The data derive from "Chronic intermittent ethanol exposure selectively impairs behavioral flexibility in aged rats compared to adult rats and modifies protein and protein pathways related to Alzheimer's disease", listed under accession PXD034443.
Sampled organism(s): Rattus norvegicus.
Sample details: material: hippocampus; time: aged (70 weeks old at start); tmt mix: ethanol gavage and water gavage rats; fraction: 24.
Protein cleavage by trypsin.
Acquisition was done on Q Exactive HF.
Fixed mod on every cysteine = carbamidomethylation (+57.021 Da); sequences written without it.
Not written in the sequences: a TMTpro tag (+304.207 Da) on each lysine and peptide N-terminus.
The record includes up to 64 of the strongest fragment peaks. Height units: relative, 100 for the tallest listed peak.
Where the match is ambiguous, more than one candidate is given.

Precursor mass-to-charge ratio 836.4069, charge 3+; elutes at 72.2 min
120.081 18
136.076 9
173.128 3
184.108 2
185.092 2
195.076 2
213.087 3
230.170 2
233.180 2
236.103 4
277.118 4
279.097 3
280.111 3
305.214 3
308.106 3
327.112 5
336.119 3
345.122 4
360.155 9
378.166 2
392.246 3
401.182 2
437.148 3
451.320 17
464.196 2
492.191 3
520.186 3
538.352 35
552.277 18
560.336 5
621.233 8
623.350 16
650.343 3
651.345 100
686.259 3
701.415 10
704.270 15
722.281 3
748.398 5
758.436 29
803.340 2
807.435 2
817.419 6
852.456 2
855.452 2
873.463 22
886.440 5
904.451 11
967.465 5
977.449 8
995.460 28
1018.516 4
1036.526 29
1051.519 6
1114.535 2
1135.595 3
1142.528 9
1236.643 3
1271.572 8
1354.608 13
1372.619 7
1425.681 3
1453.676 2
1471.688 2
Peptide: SCVPSCFETVYDGYSK, secure, 99%
Chemical formula: C98[13C]14H169N21[15N]4O35S2 | Calculated mass: 2506.2005 Da | Precursor error: -0.7 ppm | Share of listed intensity explained: 85% | Bond coverage: 14 of 15 | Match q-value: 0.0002 | Protein: Ly-6/neurotoxin-like protein 1 (Lynx1, D4A6F2) | Protein's organism: Rattus norvegicus | Measured neutral mass: 2506.199 Da
Peaks accounted for: {"451.320": "y1", "538.352": "y2", "701.415": "y3", "758.436": "y4", "873.463": "y5", "1036.526": "y6", "1135.595": "y7", "1236.643": "y8", "392.246": "b1", "552.277": "b2", "651.345": "b3", "748.398": "b4", "995.460": "b6", "1142.528": "b7", "1271.572": "b8", "1372.619": "b9", "1471.688": "b10", "855.452": "y5-H2O", "1018.516": "y6-H2O", "817.419": "b5-H2O", "977.449": "b6-H2O", "1354.608": "b9-H2O", "1453.676": "b10-H2O", "623.350": "a3", "967.465": "a6", "1114.535": "a7", "185.092": "internal PS", "277.118": "internal FE", "279.097": "internal YD", "280.111": "internal CF-CO", "308.106": "internal CF", "327.112": "internal PSC-H2O", "336.119": "internal YDG", "345.122": "internal PSC", "360.155": "internal FET-H2O", "378.166": "internal FET", "437.148": "internal CFE", "492.191": "internal PSCF", "621.233": "internal PSCFE", "722.281": "internal PSCFET", "120.081": "Imm-F", "136.076": "Imm-Y", "305.214": "tag ion"}